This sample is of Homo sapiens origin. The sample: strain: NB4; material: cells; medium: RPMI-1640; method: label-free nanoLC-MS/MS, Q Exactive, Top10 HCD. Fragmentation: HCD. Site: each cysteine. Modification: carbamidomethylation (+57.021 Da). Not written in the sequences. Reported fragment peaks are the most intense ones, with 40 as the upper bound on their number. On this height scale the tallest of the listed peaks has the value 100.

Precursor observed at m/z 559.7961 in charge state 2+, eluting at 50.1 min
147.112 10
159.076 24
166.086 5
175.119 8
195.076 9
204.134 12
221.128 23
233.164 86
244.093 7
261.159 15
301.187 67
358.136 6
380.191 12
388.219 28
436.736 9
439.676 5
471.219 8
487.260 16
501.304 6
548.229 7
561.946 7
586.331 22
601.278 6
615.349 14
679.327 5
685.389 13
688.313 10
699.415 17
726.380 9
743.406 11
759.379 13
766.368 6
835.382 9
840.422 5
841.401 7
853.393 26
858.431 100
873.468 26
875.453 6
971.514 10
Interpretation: FIDQNLSPGK [near certain, 99%]
Formula: C50H79N13O16
Matched intensity: 59%
Taxon: Homo sapiens
Precursor neutral mass: 1117.578 Da
Stretches of unproven order: none
Fragment ions: {"147.112": "y1", "204.134": "y2", "301.187": "y3", "388.219": "y4", "501.304": "y5", "615.349": "y6", "743.406": "y7", "858.431": "y8", "971.514": "y9", "261.159": "b2", "726.380": "y7-NH3", "840.422": "y8-H2O", "841.401": "y8-NH3", "233.164": "a2", "244.093": "internal DQ", "358.136": "internal DQN", "471.219": "internal IDQN"}